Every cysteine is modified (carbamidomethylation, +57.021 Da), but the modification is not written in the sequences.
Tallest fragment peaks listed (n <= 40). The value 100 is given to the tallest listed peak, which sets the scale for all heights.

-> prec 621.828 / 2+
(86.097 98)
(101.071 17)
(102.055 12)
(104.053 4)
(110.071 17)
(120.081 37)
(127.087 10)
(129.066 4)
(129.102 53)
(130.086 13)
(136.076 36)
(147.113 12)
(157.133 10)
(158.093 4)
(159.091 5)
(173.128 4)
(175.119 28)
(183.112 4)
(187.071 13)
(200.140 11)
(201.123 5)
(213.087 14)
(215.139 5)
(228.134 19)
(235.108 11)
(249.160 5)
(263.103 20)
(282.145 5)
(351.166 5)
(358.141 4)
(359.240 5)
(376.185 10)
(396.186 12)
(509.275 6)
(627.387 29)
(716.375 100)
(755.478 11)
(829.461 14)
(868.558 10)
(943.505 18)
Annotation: 175.119 y1 +R, 359.240 y3 +LA, 716.375 y6 +PME, 829.461 y7 +L, 943.505 y8 +N, 187.071 b2 +EG, 158.093 y1-17, 282.145 b3-18, 396.186 b4-18, 509.275 b5-18, 102.055 a1, 200.140 internal LN-28, 228.134 internal LN, 358.141 internal PME, 86.097 immonium L/I, 104.053 immonium M
First choice: EGLNLPMELAR
Match confidence: firm
Other candidates: nothing close
Intensity explained: 51% | Bond coverage: 6 of 10 | Observed mass: 1241.641 Da | Order not fixed by the main ion series: E1-G2, P6-E8, L9-A10
Likely also present: DFLLKPELLR (2+), giving 263.103 b2, 376.185 b3, 627.387 y5, 755.478 y6, 868.558 y7

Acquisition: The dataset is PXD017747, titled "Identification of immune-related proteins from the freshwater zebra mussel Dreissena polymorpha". Source organism: Dreissena polymorpha. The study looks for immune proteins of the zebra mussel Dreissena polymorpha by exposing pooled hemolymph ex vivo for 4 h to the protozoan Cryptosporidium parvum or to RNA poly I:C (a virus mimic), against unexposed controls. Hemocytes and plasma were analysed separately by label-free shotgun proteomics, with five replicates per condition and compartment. Hemolymph centrifuged into hemocytes (Tri-reagent extraction) and plasma (acetone precipitation); short SDS-PAGE migration, single band, trypsin digestion; nanoLC C18 90 min gradient, Q Exactive HF data-dependent Top20, spectral counting. Proteins were proteolysed with trypsin. Measured on Q Exactive HF.